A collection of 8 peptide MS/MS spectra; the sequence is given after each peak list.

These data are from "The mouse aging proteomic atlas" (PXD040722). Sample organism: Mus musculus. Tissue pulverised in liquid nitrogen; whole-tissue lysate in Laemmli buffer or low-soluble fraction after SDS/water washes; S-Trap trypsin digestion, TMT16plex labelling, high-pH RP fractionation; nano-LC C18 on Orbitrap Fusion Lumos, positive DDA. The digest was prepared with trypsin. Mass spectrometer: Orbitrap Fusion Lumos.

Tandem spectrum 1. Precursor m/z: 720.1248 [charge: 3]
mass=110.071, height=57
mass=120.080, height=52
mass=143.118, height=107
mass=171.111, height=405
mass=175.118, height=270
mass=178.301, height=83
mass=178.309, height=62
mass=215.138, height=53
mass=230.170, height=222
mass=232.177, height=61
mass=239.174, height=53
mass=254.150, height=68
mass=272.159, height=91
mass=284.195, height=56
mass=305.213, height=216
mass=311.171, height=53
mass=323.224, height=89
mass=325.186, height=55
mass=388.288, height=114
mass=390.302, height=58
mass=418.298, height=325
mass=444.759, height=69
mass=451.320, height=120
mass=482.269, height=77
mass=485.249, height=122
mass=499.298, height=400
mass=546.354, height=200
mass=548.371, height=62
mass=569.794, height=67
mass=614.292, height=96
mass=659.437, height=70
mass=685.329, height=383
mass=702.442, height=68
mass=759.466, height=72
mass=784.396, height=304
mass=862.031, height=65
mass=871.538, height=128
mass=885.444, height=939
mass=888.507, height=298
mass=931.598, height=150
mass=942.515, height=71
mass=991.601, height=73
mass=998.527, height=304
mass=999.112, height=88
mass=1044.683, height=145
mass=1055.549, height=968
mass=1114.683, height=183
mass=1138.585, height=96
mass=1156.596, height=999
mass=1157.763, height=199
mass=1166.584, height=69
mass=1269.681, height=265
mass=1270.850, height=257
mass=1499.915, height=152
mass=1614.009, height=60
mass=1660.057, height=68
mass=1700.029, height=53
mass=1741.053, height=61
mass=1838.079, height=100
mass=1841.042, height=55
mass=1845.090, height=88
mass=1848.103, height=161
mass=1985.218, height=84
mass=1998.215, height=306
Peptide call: (tmtpro)-LQLNDLLIK(tmtpro)PVQR
P(correct): 0.99
Also possible: n/a
PTMs: a TMTpro tag on the N-terminus and a TMTpro tag on K9; Elemental formula: C86[13C]14H174N22[15N]4O25
Fragment assignments:
- 499.298: y(4)
- 418.298: b(1)
- 888.507: b(5)
- 175.118: y(1)
- 1270.850: y(8)
- 305.213: tag ion
- 546.354: b(2)
- 1157.763: y(7)
- 1114.683: b(7)
- 1499.915: y(10)
- 931.598: y(5)
- 1044.683: y(6)
- 482.269: y(4)-17
- 659.437: b(3)
- 1660.057: b(9)
- 862.031: y(12)-18^2
- 1741.053: y(12)
- 390.302: a(1)
- 325.186: PVQ internal

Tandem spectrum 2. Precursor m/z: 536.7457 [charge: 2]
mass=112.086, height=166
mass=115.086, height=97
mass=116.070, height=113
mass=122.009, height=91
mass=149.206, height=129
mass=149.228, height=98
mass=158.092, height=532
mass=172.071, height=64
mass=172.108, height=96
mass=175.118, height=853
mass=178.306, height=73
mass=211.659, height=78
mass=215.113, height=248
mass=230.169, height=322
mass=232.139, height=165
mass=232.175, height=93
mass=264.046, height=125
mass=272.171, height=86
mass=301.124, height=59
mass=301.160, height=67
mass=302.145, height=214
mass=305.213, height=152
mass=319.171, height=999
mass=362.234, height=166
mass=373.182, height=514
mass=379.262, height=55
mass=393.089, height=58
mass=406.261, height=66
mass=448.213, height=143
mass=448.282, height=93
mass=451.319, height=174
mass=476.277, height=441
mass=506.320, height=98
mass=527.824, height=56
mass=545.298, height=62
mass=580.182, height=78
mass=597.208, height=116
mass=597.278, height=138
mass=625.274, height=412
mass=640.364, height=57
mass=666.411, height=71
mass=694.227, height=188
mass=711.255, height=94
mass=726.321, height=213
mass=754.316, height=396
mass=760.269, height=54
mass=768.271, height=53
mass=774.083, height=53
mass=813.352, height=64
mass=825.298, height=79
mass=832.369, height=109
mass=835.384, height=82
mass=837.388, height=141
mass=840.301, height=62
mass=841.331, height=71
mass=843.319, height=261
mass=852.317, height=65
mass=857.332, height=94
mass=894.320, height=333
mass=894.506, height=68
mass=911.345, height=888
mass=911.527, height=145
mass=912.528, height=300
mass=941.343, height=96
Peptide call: [+304.2071]-GNC[+45.9877]ESGR
P(correct): 0.90
Also possible: n/a
Fragment assignments:
- 319.171: y(3)
- 175.118: y(1)
- 158.092: y(1)-17
- 476.277: b(2)
- 625.274: b(3)
- 754.316: b(4)
- 215.113: y(2)-17
- 302.145: y(3)-17
- 726.321: a(4)
- 694.227: y(6)-17
- 112.086: imm. R-17
- 362.234: b(1)
- 232.139: y(2)
- 305.213: tag ion
- 448.213: y(4)
- 597.278: a(3)
- 264.046: NC[+45.9877] internal
- 597.208: y(5)
- 711.255: y(6)
- 448.282: a(2)
- 580.182: y(5)-17
- 301.160: y(3)-18
- 393.089: NC[+45.9877]E internal

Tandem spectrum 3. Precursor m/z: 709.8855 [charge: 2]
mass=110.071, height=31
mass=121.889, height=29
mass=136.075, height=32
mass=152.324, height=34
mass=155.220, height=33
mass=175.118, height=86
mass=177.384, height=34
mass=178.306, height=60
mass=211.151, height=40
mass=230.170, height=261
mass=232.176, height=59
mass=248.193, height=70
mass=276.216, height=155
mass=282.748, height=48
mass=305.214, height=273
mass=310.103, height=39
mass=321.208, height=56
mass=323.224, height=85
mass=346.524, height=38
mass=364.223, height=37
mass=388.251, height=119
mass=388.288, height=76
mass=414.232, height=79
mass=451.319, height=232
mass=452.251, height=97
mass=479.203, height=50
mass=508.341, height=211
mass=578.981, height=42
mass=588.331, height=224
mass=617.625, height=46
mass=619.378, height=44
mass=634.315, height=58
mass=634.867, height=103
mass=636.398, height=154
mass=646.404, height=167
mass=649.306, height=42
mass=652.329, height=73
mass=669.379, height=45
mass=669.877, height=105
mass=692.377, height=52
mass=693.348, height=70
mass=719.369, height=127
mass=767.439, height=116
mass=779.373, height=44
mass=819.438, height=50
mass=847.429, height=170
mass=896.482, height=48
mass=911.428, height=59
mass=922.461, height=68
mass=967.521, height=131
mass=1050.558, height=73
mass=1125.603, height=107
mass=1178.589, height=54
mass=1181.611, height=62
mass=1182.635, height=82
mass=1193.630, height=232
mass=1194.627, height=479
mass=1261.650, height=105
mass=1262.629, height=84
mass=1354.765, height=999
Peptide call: (tmtpro)-M(ox)AEMQGK(tmtpro)
P(correct): 0.99
Also possible: n/a
PTMs: a TMTpro tag on the N-terminus, oxidation on M1 and a TMTpro tag on K7; Elemental formula: C47[13C]14H105N11[15N]4O18S2
Fragment assignments:
- 305.214: tag ion
- 451.319: y(1)
- 588.331: b(3)-64
- 508.341: y(2)
- 847.429: b(5)-64
- 636.398: y(3)
- 967.521: y(6)
- 719.369: b(4)-64
- 767.439: y(4)
- 452.251: b(1)
- 652.329: b(3)
- 911.428: b(5)
- 634.315: b(3)-18
- 896.482: y(5)
- 619.378: y(3)-17

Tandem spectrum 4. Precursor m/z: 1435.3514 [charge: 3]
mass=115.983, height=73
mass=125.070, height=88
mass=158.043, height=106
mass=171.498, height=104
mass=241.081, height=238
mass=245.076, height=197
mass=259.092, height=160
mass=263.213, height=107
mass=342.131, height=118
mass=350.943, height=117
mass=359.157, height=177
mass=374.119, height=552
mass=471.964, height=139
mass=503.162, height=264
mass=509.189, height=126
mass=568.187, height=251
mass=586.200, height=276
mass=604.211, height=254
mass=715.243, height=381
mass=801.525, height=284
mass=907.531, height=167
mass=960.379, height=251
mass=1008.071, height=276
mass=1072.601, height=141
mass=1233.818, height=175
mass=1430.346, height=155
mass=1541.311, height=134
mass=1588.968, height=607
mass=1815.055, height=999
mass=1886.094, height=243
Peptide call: (ac)-SDEETEQVEEEAQEEEVQEEAPEPEEK(tmtpro)PRPK(tmtpro)
P(correct): 0.90
Also possible: n/a
PTMs: acetylation on the N-terminus, a TMTpro tag on K27 and a TMTpro tag on K31; Elemental formula: C168[13C]14H285N41[15N]4O74
Fragment assignments:
- 1815.055: y(10)
- 1588.968: y(8)
- 374.119: b(3)
- 715.243: b(6)-18
- 801.525: y(4)
- 586.200: b(5)-18
- 1008.071: y(12)^2
- 503.162: b(4)
- 604.211: b(5)
- 960.379: b(8)
- 1886.094: y(11)
- 241.081: EE-18 internal
- 245.076: b(2)
- 359.157: TEQ internal
- 1233.818: y(5)
- 259.092: EE internal
- 1072.601: y(13)^2

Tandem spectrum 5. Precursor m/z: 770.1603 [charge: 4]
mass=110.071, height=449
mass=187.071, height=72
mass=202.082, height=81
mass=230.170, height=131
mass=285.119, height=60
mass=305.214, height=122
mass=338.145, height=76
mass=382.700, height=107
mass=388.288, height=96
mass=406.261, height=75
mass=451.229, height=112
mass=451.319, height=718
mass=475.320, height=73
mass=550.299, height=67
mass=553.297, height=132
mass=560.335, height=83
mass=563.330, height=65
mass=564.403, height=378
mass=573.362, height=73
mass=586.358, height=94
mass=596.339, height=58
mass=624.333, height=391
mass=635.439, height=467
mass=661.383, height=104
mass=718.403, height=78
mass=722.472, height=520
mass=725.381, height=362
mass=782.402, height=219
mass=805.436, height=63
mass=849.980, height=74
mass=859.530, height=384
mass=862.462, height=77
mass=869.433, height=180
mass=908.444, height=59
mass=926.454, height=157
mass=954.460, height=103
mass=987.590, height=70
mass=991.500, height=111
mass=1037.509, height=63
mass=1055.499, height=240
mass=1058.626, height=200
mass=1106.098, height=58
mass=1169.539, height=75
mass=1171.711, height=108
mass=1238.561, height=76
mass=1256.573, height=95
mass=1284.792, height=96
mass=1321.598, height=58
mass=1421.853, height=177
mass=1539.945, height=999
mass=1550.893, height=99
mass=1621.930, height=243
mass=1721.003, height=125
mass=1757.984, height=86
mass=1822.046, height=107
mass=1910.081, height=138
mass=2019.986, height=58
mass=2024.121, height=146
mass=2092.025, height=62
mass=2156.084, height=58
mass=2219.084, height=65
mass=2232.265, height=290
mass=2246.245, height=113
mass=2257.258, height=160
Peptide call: (tmtpro)-M(ox)TATGSGENSTVAEHLIAQHSAIK(tmtpro)
P(correct): 0.98
Also possible: n/a
PTMs: a TMTpro tag on the N-terminus, oxidation on M1 and a TMTpro tag on K24; Elemental formula: C118[13C]14H219N33[15N]4O44S
Fragment assignments:
- 451.319: y(1)
- 722.472: y(4)
- 635.439: y(3)
- 110.071: imm. H
- 624.333: b(3)
- 859.530: y(5)
- 564.403: y(2)
- 725.381: b(4)
- 1621.930: y(12)
- 1055.499: b(8)
- 782.402: b(5)
- 1058.626: y(7)
- 869.433: b(6)
- 1421.853: y(10)
- 926.454: b(7)
- 553.297: b(2)
- 1721.003: y(13)
- 305.214: tag ion
- 451.229: AEHL internal
- 991.500: b(8)-64
- 1171.711: y(8)
- 1822.046: y(14)
- 661.383: b(4)-64
- 1550.893: y(11)
- 1284.792: y(9)
- 1256.573: b(10)
- 586.358: y(8)^2
- 560.335: b(3)-64
- 202.082: NS internal
- 718.403: b(5)-64
- 862.462: b(7)-64
- 338.145: AEH internal
- 1238.561: b(10)-18
- 1169.539: b(9)
- 187.071: GE internal
- 987.590: y(6)
- 2219.084: b(19)
- 805.436: b(6)-64
- 908.444: b(7)-18
- 596.339: a(3)
- 2019.986: b(17)

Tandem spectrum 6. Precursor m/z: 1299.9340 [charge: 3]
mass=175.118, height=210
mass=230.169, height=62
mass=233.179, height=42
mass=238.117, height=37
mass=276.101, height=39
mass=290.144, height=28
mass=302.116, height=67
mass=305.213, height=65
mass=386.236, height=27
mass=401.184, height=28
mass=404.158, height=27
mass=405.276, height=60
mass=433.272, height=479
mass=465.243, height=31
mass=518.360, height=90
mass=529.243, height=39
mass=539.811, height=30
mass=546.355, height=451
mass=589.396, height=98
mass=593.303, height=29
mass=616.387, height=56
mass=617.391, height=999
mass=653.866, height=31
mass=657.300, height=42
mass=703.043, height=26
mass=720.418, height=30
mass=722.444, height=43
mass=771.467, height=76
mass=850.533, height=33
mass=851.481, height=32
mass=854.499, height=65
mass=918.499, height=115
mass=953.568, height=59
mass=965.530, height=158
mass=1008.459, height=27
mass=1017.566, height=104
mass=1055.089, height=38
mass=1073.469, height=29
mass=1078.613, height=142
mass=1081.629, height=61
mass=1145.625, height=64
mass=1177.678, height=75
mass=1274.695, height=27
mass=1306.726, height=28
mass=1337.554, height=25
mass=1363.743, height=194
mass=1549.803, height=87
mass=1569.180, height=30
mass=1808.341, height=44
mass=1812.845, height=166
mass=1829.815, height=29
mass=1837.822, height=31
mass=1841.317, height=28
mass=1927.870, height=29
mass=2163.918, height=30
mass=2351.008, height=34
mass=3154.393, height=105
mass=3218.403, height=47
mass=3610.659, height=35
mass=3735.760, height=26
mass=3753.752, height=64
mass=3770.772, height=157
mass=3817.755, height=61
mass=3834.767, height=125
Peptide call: [+304.2071]-QLAPGM[+15.9949]VQQM[+15.9949]QSVC[+45.9877]SDC[+45.9877]NGEGEVINEK[+304.2071]DR
P(correct): 0.90
Also possible: n/a
Fragment assignments:
- 617.391: b(3)
- 433.272: b(1)
- 546.355: b(2)
- 175.118: y(1)
- 1363.743: y(9)
- 1812.845: y(13)
- 965.530: y(5)
- 1078.613: y(6)
- 918.499: b(6)
- 1017.566: b(7)
- 589.396: a(3)
- 518.360: a(2)
- 1549.803: y(11)
- 771.467: b(5)
- 1177.678: y(7)
- 302.116: PGM[+15.9949] internal
- 305.213: tag ion
- 854.499: b(6)-64
- 1145.625: b(8)
- 1081.629: b(8)-64
- 405.276: a(1)
- 953.568: b(7)-64
- 722.444: y(3)
- 657.300: PGM[+15.9949]VQQ internal
- 276.101: QM[+15.9949] internal
- 529.243: PGM[+15.9949]VQ internal
- 851.481: y(4)
- 653.866: y(8)^2
- 539.811: y(6)^2
- 2163.918: y(16)
- 1927.870: y(14)
- 1306.726: y(8)
- 401.184: PGM[+15.9949]V internal
- 290.144: y(2)
- 404.158: QQM[+15.9949] internal

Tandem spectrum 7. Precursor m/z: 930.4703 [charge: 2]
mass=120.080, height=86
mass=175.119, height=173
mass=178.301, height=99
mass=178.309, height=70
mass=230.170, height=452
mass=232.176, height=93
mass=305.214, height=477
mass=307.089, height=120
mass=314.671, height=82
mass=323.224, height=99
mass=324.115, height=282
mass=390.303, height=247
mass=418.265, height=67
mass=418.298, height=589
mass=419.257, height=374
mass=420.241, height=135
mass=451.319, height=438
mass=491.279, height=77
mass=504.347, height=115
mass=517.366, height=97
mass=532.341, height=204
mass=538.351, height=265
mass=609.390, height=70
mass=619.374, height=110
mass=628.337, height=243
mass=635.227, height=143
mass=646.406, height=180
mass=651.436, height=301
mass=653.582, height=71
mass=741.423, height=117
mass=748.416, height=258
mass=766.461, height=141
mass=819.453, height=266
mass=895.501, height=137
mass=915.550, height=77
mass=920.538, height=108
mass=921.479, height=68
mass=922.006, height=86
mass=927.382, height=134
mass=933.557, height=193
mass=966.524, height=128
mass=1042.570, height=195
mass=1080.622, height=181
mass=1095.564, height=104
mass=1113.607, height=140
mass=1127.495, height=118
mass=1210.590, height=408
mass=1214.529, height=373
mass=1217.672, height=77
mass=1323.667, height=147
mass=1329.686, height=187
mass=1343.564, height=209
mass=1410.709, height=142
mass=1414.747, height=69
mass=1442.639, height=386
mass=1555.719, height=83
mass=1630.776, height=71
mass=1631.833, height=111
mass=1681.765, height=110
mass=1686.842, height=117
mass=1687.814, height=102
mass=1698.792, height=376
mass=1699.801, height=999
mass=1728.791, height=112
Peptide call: [+304.2071]-IVESSLFQQAEC[+45.9877]R
P(correct): 0.90
Also possible: n/a
Fragment assignments:
- 418.298: b(1)
- 305.214: tag ion
- 1442.639: y(12)
- 1214.529: y(10)
- 324.115: y(2)
- 390.303: a(1)
- 1343.564: y(11)
- 933.557: b(6)
- 1080.622: b(7)
- 646.406: b(3)
- 175.119: y(1)
- 635.227: y(5)-17
- 927.382: y(7)
- 307.089: y(2)-17
- 1127.495: y(9)
- 517.366: b(2)
- 120.080: imm. F
- 915.550: b(6)-18

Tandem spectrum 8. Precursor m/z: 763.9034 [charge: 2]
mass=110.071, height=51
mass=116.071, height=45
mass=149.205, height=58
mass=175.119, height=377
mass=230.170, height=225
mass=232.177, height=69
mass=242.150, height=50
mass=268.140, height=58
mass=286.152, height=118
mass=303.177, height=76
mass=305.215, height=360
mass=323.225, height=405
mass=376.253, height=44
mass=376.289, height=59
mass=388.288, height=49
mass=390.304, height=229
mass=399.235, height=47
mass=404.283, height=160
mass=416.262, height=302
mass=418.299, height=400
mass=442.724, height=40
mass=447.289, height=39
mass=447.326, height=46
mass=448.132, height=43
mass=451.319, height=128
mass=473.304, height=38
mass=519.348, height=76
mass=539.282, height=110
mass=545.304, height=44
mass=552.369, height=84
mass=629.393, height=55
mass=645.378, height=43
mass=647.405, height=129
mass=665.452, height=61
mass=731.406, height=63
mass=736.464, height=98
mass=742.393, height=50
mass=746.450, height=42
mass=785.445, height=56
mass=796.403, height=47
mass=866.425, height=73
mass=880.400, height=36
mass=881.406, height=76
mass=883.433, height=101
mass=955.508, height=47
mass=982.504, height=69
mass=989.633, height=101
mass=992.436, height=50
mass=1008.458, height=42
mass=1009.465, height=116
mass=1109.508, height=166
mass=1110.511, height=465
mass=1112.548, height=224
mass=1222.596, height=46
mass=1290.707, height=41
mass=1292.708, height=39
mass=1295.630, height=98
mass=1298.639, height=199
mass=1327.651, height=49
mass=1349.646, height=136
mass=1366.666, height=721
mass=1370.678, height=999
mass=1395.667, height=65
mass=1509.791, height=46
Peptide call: [+304.2071]-ITQC[+45.9877]SVEIQR
P(correct): 0.90
Also possible: n/a
Fragment assignments:
- 418.299: b(1)
- 175.119: y(1)
- 305.215: tag ion
- 416.262: y(3)
- 390.304: a(1)
- 1109.508: y(9)
- 647.405: b(3)
- 286.152: y(2)-17
- 883.433: b(5)
- 519.348: b(2)
- 303.177: y(2)
- 982.504: b(6)
- 731.406: y(6)
- 629.393: b(3)-18
- 399.235: y(3)-17
- 796.403: b(4)
- 545.304: y(4)
- 1008.458: y(8)
- 880.400: y(7)